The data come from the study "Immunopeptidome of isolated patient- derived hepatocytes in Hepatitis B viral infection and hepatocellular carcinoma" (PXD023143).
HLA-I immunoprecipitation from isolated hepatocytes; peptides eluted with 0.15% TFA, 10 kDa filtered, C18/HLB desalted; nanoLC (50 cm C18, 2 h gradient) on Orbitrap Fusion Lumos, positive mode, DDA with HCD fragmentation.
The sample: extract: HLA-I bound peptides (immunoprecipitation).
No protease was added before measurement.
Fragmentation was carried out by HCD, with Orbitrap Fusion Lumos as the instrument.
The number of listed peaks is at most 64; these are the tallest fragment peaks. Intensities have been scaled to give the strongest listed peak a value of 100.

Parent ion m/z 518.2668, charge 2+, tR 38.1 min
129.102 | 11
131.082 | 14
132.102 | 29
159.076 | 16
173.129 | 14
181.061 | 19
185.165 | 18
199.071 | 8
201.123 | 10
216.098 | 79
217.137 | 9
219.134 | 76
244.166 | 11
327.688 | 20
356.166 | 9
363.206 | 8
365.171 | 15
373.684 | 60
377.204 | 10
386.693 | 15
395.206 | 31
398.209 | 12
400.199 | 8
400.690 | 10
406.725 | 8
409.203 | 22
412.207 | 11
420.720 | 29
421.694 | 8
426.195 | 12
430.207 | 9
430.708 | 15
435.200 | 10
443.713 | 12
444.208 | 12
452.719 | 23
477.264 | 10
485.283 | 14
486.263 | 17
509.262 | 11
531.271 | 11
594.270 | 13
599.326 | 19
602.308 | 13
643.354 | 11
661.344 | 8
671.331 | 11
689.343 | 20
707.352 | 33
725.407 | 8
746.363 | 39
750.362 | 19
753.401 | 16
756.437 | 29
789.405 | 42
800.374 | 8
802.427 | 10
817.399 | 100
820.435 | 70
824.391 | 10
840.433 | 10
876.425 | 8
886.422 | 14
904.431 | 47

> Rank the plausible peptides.
SQIRNM(ox)ASL - almost certain, 99%

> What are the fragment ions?
131.08  int. AS-CO
132.10  y1
159.08  int. AS
199.07  b2-NH3
201.12  y2-H2O
216.10  b2
219.13  y2
365.17  b6-NH3²⁺
373.68  b6²⁺
400.20  b7-H2O²⁺
400.69  b7-NH3²⁺
409.20  b7²⁺
443.71  b8-H2O²⁺
444.21  b8-NH3²⁺
452.72  b8²⁺
485.28  b4
509.26  precursor-H2O²⁺
531.27  int. IRNM(ox)
599.33  b5
643.35  y6-CH4SO
689.34  y6-H2O
707.35  y6
746.36  b6
753.40  b7-CH4SO
756.44  y7-CH4SO
789.41  a7
800.37  b7-NH3
802.43  y7-H2O
817.40  b7
820.44  y7
840.43  b8-CH4SO
886.42  b8-H2O
904.43  b8

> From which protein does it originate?
Aldehyde oxidase (AOX1, Q06278), residues 347 to 355.

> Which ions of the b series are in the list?
b2, b4, b5, b6, b7 and b8.

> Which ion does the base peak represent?
The signal at m/z 817.399 corresponds to b7, namely the first 7 residues (SQIRNMA), charge 1+.